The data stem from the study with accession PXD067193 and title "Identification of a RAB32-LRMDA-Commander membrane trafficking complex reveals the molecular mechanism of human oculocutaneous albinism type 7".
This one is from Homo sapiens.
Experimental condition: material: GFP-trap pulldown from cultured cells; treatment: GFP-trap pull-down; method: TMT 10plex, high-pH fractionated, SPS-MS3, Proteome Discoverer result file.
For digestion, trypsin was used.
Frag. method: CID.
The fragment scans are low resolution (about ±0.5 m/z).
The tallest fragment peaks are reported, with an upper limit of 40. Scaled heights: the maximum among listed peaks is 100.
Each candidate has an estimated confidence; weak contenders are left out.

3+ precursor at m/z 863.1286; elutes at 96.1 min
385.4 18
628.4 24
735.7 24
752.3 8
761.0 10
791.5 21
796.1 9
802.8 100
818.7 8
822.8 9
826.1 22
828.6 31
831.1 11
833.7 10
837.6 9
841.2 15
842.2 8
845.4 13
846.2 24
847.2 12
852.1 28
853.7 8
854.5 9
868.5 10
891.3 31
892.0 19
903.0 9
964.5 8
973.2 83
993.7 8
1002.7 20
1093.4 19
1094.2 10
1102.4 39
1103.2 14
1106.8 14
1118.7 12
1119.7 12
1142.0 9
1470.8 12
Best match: NK[TMT6plex]PYISWPSSGGSEPSVTVPLR (90%)
PTMs: a TMT 6/10/11-plex tag on K2; Chemical formula: C114[13C]4H184N29[15N]O35; Monoisotopic mass: 2586.3645 Da; Precursor mass error: -0.2 ppm; Cleavages seen: 7 of 21; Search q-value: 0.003; Protein: Serine/threonine-protein kinase MRCK beta (CDC42BPB, Q9Y5S2); Protein positions: 1635-1656; Organism: Homo sapiens; Residues the ladder does not order: N1-I5, P8-G12, P15-V19, P20-R22
Interpreted peaks:
385.4: y3
868.5: y8
735.7: y15 2+
828.6: y16 2+
845.4: b5
1118.7: b7
752.3: b12 2+
796.1: b13 2+
1102.4: b19 2+
1093.4: b19-H2O 2+